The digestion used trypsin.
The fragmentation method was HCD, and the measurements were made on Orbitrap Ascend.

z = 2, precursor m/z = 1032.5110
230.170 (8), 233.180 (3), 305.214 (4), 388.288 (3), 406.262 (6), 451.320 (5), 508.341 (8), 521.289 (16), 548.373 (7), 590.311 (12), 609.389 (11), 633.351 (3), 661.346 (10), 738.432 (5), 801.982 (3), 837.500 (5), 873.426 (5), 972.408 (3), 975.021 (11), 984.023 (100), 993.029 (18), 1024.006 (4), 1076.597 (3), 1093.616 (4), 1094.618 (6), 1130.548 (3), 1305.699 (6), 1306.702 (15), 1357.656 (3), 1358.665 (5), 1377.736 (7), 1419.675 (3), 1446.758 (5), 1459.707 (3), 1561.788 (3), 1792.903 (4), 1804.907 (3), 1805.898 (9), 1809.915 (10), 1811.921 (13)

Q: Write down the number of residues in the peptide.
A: Residue count: 13.

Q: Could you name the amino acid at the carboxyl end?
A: Residue: lysine (K).

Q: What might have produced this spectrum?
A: [+304.2071]-TDS[+79.9663]APDQQVETGK[+304.2071]
Confidence: 99%

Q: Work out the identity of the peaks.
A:
| m/z | ion |
|---|---|
| 521.289 | b2+ |
| 590.311 | b3-H3PO4+ |
| 609.389 | y3+ |
| 661.346 | b4-H3PO4+ |
| 508.341 | y2+ |
| 1305.699 | y9+ |
| 406.262 | b1+ |
| 837.500 | y5+ |
| 451.320 | y1+ |
| 1358.665 | b10-H3PO4+ 13C |
| 738.432 | y4+ |
| 873.426 | b6-H3PO4+ |
| 1024.006 | precursor-NH3++ |
| 305.214 | cleaved tag |
| 1093.616 | y7+ |
| 1357.656 | b10-H3PO4+ |
| 1076.597 | y7-NH3+ |

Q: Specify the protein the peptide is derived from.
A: Rho GTPase-activating protein 21 (ARHGAP21, Q5T5U3), residues 669 to 681.

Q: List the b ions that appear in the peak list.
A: b1 and b2.